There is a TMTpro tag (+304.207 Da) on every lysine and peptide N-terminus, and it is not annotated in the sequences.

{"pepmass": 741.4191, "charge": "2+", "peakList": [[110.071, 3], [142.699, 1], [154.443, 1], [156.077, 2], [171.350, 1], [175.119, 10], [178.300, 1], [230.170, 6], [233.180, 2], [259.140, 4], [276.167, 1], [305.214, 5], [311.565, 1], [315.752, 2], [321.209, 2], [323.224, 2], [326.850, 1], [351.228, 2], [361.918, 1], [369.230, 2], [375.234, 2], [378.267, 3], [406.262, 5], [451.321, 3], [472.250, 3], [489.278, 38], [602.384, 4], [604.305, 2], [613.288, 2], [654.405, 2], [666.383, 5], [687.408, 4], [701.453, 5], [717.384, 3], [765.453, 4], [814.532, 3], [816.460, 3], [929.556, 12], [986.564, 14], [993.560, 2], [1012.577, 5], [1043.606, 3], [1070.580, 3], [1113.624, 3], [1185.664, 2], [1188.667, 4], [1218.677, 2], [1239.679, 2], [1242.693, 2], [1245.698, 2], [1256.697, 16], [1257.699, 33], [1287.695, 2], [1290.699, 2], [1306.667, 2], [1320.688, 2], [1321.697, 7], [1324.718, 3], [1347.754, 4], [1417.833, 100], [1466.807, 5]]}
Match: TM[Oxidation]LVIDNVTR
Confidence: high
Also possible: n/a
PTMs: oxidation on M2; Calculated mass: 1480.8244 Da; Precursor mass error: -0.5 ppm; Intensity explained: 31%; Bonds covered: 8 of 9; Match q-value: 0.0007; From protein: Titin (Ttn, A2ASS6); Specificity: one end was not made by the enzyme
Fragment matches: 175.12 -> y1 | 259.14 -> y2-NH3 | 276.17 -> y2 | 305.21 -> whole tag | 375.23 -> y3 | 378.27 -> a1 | 406.26 -> b1 | 472.25 -> y4-NH3 | 489.28 -> y4 | 602.38 -> b3-CH4SO | 604.31 -> y5 | 666.38 -> b3 | 701.45 -> b4-CH4SO | 717.38 -> y6 | 765.45 -> b4 | 814.53 -> b5-CH4SO | 816.46 -> y7 | 993.56 -> b6 | 1012.58 -> y9-CH4SO | 1043.61 -> b7-CH4SO | 1188.67 -> b8-H2O | 1290.70 -> b9-NH3

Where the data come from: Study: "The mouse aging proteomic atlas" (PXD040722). Sample origin: Mus musculus. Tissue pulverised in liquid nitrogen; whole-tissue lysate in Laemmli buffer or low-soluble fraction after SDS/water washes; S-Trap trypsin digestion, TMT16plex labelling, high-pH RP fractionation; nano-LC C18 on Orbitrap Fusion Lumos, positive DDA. Conditions of this sample: strain: C57BL/6J; genotype: wild type; mixed in run: ages 6, 15, 24 and 30 months. Enzyme used for proteolysis: trypsin. Instrument for these spectra: Orbitrap Fusion Lumos.